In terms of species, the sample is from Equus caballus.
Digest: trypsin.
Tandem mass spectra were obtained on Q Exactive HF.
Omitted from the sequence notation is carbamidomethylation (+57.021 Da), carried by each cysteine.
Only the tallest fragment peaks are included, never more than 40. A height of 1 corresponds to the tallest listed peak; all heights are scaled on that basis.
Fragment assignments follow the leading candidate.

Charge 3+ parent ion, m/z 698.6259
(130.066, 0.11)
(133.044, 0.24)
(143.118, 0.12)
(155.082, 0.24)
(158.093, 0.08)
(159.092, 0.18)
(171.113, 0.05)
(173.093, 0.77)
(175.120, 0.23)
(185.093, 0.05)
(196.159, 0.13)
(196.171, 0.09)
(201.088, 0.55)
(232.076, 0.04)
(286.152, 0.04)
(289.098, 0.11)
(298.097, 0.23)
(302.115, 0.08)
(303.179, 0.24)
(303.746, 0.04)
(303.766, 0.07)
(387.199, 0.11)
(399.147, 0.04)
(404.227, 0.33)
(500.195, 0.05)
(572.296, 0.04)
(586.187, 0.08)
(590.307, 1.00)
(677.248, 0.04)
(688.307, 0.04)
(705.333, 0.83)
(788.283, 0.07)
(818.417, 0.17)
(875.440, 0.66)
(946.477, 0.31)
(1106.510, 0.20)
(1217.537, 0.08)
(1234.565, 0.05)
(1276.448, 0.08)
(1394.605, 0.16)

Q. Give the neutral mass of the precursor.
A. 2092.856 Da; that is (m/z − 1.00728) times 3.

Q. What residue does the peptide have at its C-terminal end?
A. R (arginine).

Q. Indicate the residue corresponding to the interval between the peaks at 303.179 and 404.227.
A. The interval measures 101.048 and matches threonine (T), residue mass 101.048.

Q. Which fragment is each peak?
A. y1+ +R 175.120 | y3+ +GA 303.179 | y4+ +T 404.227 | y5+ +W 590.307 | y6+ +D 705.333 | y7+ +I 818.417 | y8+ +G 875.440 | y9+ +A 946.477 | y10+ +C 1106.510 | y11+ +Q 1234.565 | y12+ +C 1394.605 | b2+ +AE 201.088 | b11+ 1276.448 | y1-NH3+ 158.093 | y3-NH3+ 286.152 | y4-NH3+ 387.199 | y5-H2O+ 572.296 | y6-NH3+ 688.307 | y11-NH3+ 1217.537 | a2+ 173.093 | int(GI-CO) 143.118 | int(GI) 171.113 | int(CA) 232.076 | int(CQ) 289.098 | int(CH) 298.097 | int(DW) 302.115 | int(TCH) 399.147 | int(TTCH) 500.195 | int(CHCQ) 586.187 | C(cam) immonium 133.044 | W immonium 159.092

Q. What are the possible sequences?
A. AETTCHCQCAGIDWTGAR
P(correct): 99%

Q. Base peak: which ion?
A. m/z 590.307 is assigned as y5+, that is, the last 5 residues (WTGAR), charge 1+.

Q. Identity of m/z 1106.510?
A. m/z: 1106.510 | Ion: y10+ | Description: the last 10 residues (CAGIDWTGAR), charge 1+

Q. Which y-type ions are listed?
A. y1, y3, y4, y5, y6, y7, y8, y9, y10, y11 and y12.

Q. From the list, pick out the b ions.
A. b2 and b11.